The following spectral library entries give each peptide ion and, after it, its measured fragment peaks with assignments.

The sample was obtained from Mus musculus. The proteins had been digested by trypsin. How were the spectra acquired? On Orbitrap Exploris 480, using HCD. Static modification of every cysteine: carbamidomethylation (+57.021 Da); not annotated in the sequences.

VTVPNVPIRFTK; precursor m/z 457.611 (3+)
102.3469 27
110.0713 68
111.0925 37
115.0873 28
128.1069 160
129.1026 108 y1-H2O
130.0862 36 y1-NH3
136.0762 77
138.0915 35
141.1027 32
146.1984 31
147.1125 82 y1
155.1186 55
159.1135 140
167.0821 49
169.5986 24
170.7340 23
173.1286 389 a2
183.1130 243 b2-H2O
184.1087 79 internal PN-CO
186.1242 34
197.1289 39 internal VP
201.1232 213 b2
211.1447 25 internal PI
212.0772 50
212.1029 919 internal PN
227.7758 50
227.7985 30
243.0886 67
244.1655 107
266.1523 27
282.1815 48 b3-H2O
283.1790 42
311.1708 317 internal VPN
311.2117 31
325.2255 30
341.1259 59
342.0303 28
356.8550 28
357.8824 50 y9+++
359.1340 260
367.2446 31 internal PIR
372.5929 29
377.1455 31
381.2364 79 y6++
408.7032 55
414.1069 82
421.0882 46
439.1014 440
488.2984 46
521.5046 25
527.8078 50 y9-NH3++
536.3185 395 y9++
586.3512 32
601.3831 40
633.3729 122
664.4203 42
729.4509 57
743.4532 48 y6-H2O
744.4426 85 y6-NH3
761.3343 25
761.4662 999 y6
805.4700 24
843.5197 31
860.5340 206 y7
861.5267 56
943.5287 31
957.5530 35 y8-NH3
974.5748 185 y8
985.5535 35
1071.6438 180
1072.6322 52
1169.8252 45
Match confidence: confident

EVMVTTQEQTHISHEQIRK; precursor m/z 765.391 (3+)
102.0549 88 a1
104.0528 341 imm M
110.0713 83 imm H
136.0755 57
143.0817 105
158.0999 67
159.1131 52
175.1187 42
183.1127 219
191.0851 142
201.1233 798 a2
203.1215 264 internal VM-CO
211.1071 109 b2-H2O
219.0797 141
229.1182 632 b2
230.1171 64
231.1169 113 internal VM
288.1010 195
290.0989 56
303.2150 65 y2
306.1119 133
308.1099 58
314.1520 47
332.1630 53 a3
340.1976 43
342.1479 263 b3-H2O
359.2073 125
360.1579 216 b3
387.1674 91
389.1679 58
413.2190 51
460.2043 44 internal TTQE
542.2592 50 b5-H2O
544.3541 99 y4
562.2734 60
562.7737 66
563.2738 100
574.3209 61 y9++
612.6468 40
612.8070 43
624.8400 84 y10++
625.3264 44
655.8235 88
656.3206 130
673.4029 108 y5
680.3613 76 y11-NH3++
682.3594 41
688.8724 91 y11++
689.3512 71 y17+++
698.3954 198
699.3984 255
744.3812 61 y12-H2O++
744.8718 65 y12-NH3++
747.3418 54
753.3913 194 y12++
756.3531 38
769.3971 59
799.4335 80
800.4407 151
803.8998 63
808.4056 47
808.9130 182 y13-NH3++
810.4581 114 y6
817.4213 128 y13++
826.3661 57
845.4203 47
845.9153 71
854.4216 161
858.9373 43 y14-H2O++
859.4366 78 y14-NH3++
867.9483 385 y14++
868.9377 113
897.4896 439 y7
900.4531 42
903.9508 47
909.4710 124 y15-H2O++
909.9658 212 y15-NH3++
918.4731 999 y15++
958.9901 54 y16-H2O++
959.4883 141 y16-NH3++
960.0111 64
960.4777 191
961.4741 199
968.0048 337 y16++
969.4928 73
1010.5734 168 y8
1024.5135 51 y17-H2O++
1025.0314 82
1033.5297 357 y17++
1122.5297 73
1123.5376 170
1124.5376 258
1125.5415 318
1147.6322 175 y9
1224.5962 51
1248.6779 113 y10
1310.6569 67
1311.6333 100
1376.7335 56 y11
1505.7770 44 y12
Match confidence: confident

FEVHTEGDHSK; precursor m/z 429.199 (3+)
102.0550 24 imm E
103.0544 24
110.0713 292 imm H
120.0808 999 imm F
129.1025 75 y1-H2O
130.0858 38 y1-NH3
136.0760 13
138.0664 13
143.1185 37
147.1128 61 y1
166.0613 46
171.1127 21
175.1190 15
183.1129 10
186.0912 18
187.0887 10
199.1093 14
201.1229 48
203.1045 10
209.1396 30 internal VH-CO
216.1340 17 y2-H2O
220.1077 30
225.0971 24 internal HS
234.1451 76 y2
237.1349 97 internal VH
239.1139 22 internal HT
246.1568 20
249.1236 113 a2
277.1177 51 b2
310.1125 11 internal GDH
320.1727 17 internal VHT-H2O
338.1827 12 internal VHT
339.1368 11
344.6669 68
346.1844 14
348.1675 34 internal EVH-H2O
353.1921 21 y3-H2O
366.1764 42 internal EVH
371.2043 57 y3
382.6502 17
437.6932 45
444.1886 11
446.7005 121 y8-H2O++
449.2148 21
453.1901 10
455.7042 126 y8++
467.2285 11 internal EVHT
485.2528 11
487.2306 11
487.7094 12
490.2273 15
496.2332 30 y9-H2O++
496.7285 22 y9-NH3++
505.2332 20 y9++
513.2235 10
522.1929 22
525.2421 13 y5-H2O
540.2057 47
542.7439 14
543.2526 62 y5
551.7484 39
560.7539 63 y10-H2O++
569.7612 17 y10++
578.2655 24
591.2761 58
614.2949 11 b5
627.2349 19
654.2808 27 y6-H2O
672.2908 57 y6
677.2748 11
682.3054 14
688.3261 66
719.2930 11
750.3051 28
755.3301 62 y7-H2O
768.3149 19
773.3433 141 y7
783.3170 10
892.3923 12 y8-H2O
910.3995 29 y8
Match confidence: confident

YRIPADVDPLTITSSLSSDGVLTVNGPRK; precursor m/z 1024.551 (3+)
103.3882 39
116.0705 33
129.1020 28 y1-H2O
136.0750 29 imm Y
171.0766 33
173.1284 30 internal SL-CO
183.1492 66 internal IP-CO
187.1441 85 internal LT-CO
201.1233 31 internal SL
211.1440 53 internal IP
215.1390 111 internal LT
240.0984 26
258.1088 40
270.1451 26
294.1813 273 internal PLT-H2O
298.1763 50 internal TIT-H2O
303.1455 57 b2-NH3
312.1922 121 internal PLT
316.1868 46 internal TIT
320.1714 62 b2
371.1900 34
400.2675 40 y3
409.2085 63
427.2209 30 internal DPLT
433.2560 97 b3
442.7707 52 y8++
457.2905 111 y4
465.7381 77 b8++
498.2203 81 internal PADVD
508.3170 33
514.2645 253 b9++
520.8145 107 y10++
522.2928 26
526.3278 27 internal PLTIT
554.3069 36 y5-NH3
556.8098 41
570.8070 70 b10++
571.3284 220 y5
599.3215 28
601.3486 43 b5
612.3250 297 b11-H2O++
621.3304 278 b11++
654.8705 32
665.3615 69 y13++
668.8671 210 b12-H2O++
670.3994 154 y6
677.8726 46 b12++
716.3729 246 b6
719.3907 77 b13-H2O++
721.9006 27 y14++
722.4038 29 y14++ M+1
728.3958 195 b13++
753.9055 37
754.4117 53
756.4323 34
762.9090 54 b14-H2O++
765.4201 26 y15++
765.9172 27 y15++ M+1
771.4473 315 y7
797.4190 74
806.4202 60 b15-H2O++
808.9315 32 y16++
809.4289 44 y16++ M+1
815.4402 180 b7
859.4601 50 y17++
863.4667 31
867.5120 28 y8-NH3
884.5317 398 y8
912.4779 50
915.9950 27 y18++
930.4680 999 b8
983.6046 61 y9
1018.8785 47 precursor-NH3+++
1019.1917 32
1019.5042 25
1027.5342 44
1040.6219 338 y10
1071.6000 52 y21++
1072.5801 35
1112.6104 43 a10
1114.6001 29
1140.6060 236 b10
1155.6493 183 y11
1197.6360 43
1201.6146 38
1223.6443 225 b11-H2O
1241.6569 162 b11
1242.6740 400 y12
1311.7128 43 y13-H2O
1312.6985 52 y13-NH3
1326.7451 42 a12
1329.7139 462 y13
1354.7371 96 b12
1442.7963 94 y14
1455.7841 33 b13
1456.7811 33 b13 M+1
1529.8270 75 y15
1616.8639 73 y16
1717.9187 56 y17
1718.8956 48
Match confidence: confident

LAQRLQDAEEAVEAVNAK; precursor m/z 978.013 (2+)
101.0711 41 imm Q
102.0549 59 imm E
108.6712 102
108.7259 87
108.7826 38
129.1022 230 y1-H2O
130.0864 106 y1-NH3
143.1175 58 internal AV-CO
147.1129 280 y1
158.0928 46 internal NA-CO
171.1130 77 internal AV
175.1191 78
186.0877 49 internal NA
200.1402 54 y2-H2O
201.0872 88 internal AE
214.1185 84 internal VN
218.1499 402 y2
227.7750 32
229.1185 83 internal VE
270.1465 37
285.1566 102 internal AVN
287.1715 52
297.1569 43
300.1559 131 internal EAV
315.1664 322 y3-NH3
330.1303 46 internal AEE
332.1930 752 y3
356.1950 41 internal AVNA
371.1944 41 internal AVEA
414.2438 53
429.1972 32 internal EEAV
431.2616 307 y4
444.2953 42
452.2627 35 b4-NH3
469.2865 83 b4
485.2677 43 y5-NH3
500.2352 38
502.2987 335 y5
513.2726 147 b9++
516.1930 32
521.2549 53
556.7677 75
563.7959 36
569.2841 55 b10-NH3++
577.7941 558 b10++
582.3726 56 b5
590.8047 31
599.3121 78
604.3077 78 b11-H2O++
604.8067 93 b11-H2O++ M+1
613.3130 999 b11++
631.3406 241 y6
648.8470 45
653.8418 35 b12-H2O++
662.8461 266 b12++
670.8329 38
678.3372 31
700.3231 34
710.4338 167 b6
713.3660 60
718.3635 44 b13-H2O++
727.3665 303 b13++
730.4087 83 y7
731.4076 125
732.4083 298
753.4788 32
762.8842 133 b14++
801.4475 72 y8
825.4583 597 b7
896.4918 136 b8
904.9599 139 b17++
930.4982 52 y9
960.4672 60
961.4568 57
969.0004 100 precursor-H2O++
969.5053 252 precursor-NH3++
1025.5364 249 b9
1112.5353 33
1126.5828 49 a10
1130.5675 163 y11
1154.5804 286 b10
1197.6088 54
1225.6158 418 b11
1245.5959 46 y12
1296.6836 156 a12
1324.6864 304 b12
1326.6792 58
1425.7407 83 a13
1453.7308 350 b13
1455.7139 66
1496.7618 77 a14
1497.7902 58
1524.7672 267 b14
1595.8434 172 a15
1597.8643 40
1623.8325 195 b15
1625.7938 59
1737.8881 62 b16
1738.8651 61
1739.8947 33
Match confidence: confident